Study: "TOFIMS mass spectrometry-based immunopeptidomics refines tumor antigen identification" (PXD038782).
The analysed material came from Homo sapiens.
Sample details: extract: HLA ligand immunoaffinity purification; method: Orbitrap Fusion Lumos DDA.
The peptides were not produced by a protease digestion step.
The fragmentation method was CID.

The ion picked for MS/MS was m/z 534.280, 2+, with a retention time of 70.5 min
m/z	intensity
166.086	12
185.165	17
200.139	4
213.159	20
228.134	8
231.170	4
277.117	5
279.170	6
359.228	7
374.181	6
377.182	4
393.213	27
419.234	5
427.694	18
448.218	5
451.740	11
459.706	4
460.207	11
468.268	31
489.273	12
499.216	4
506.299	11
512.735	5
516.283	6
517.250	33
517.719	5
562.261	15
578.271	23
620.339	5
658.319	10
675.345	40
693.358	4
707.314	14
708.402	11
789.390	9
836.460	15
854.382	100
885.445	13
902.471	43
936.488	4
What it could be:
1. VYNANINLF [very high, 99%]
Mods: none
Theoretical neutral mass: 1066.5447 Da
Bonds covered: 6 of 8
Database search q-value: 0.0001
Matched peaks: 166.086 y1; 279.170 y2; 393.213 y3; 506.299 y4; 620.339 y5; 377.182 b3; 448.218 b4; 562.261 b5; 675.345 b6; 789.390 b7; 902.471 b8; 489.273 y4-NH3; 658.319 b6-NH3; 885.445 b8-NH3